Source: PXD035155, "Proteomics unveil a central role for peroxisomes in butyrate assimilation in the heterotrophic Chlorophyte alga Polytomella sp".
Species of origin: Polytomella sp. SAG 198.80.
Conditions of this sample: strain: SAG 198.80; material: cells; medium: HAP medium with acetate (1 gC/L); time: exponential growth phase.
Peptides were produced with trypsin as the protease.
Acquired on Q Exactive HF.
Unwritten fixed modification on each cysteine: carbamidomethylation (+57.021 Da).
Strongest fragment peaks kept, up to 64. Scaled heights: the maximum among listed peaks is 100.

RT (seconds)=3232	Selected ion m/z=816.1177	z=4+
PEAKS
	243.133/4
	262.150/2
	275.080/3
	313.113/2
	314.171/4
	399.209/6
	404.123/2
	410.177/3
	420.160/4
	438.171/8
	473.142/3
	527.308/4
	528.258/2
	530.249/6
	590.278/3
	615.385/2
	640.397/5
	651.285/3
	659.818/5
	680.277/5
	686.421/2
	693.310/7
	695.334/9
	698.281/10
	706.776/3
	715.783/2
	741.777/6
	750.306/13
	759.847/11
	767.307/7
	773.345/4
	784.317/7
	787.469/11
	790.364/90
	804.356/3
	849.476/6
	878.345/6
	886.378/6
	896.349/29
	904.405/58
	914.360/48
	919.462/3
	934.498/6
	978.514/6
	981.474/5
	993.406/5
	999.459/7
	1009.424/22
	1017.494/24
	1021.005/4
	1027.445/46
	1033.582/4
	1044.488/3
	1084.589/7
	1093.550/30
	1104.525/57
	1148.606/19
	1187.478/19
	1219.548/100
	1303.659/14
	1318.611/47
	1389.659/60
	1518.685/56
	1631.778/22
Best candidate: ENGHPYSEICNESIIEAVDSLNPYMHSR
Est. probability: 99%
Formula: C138H209N39O49S2 | Theoretical neutral mass: 3260.4503 Da | Precursor mass error: -2.6 ppm | Explained intensity: 81% | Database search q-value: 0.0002 | Measured neutral mass: 3260.442 Da | Residues the ladder does not order: E1-H4, P5-Y6, S7-E8, N11-E12, S13-I14, S27-R28
Peak annotations: 1219.548 -> y10, 790.364 -> y6, 1389.659 -> y12, 904.405 -> y7, 1104.525 -> y9, 1518.685 -> y13, 914.360 -> b8, 1318.611 -> y11, 1027.445 -> b9, 896.349 -> b8-H2O, 1017.494 -> y8, 1631.778 -> y14, 1009.424 -> b9-H2O, 1187.478 -> b10, 750.306 -> internal-PYSEIC, 759.847 -> y13^2, 698.281 -> b6, 695.334 -> y12^2, 438.171 -> b4, 693.310 -> y5, 767.307 -> b7-H2O, 530.249 -> y4, 399.209 -> y3, 680.277 -> b6-H2O, 659.818 -> y11^2, 773.345 -> y6-NH3, 314.171 -> internal-IEA, 243.133 -> internal-EI, 420.160 -> b4-H2O, 706.776 -> b12-H2O^2, 590.278 -> internal-PYSEI, 410.177 -> a4, 275.080 -> internal-CN, 404.123 -> internal-CNE, 715.783 -> b12^2, 262.150 -> y2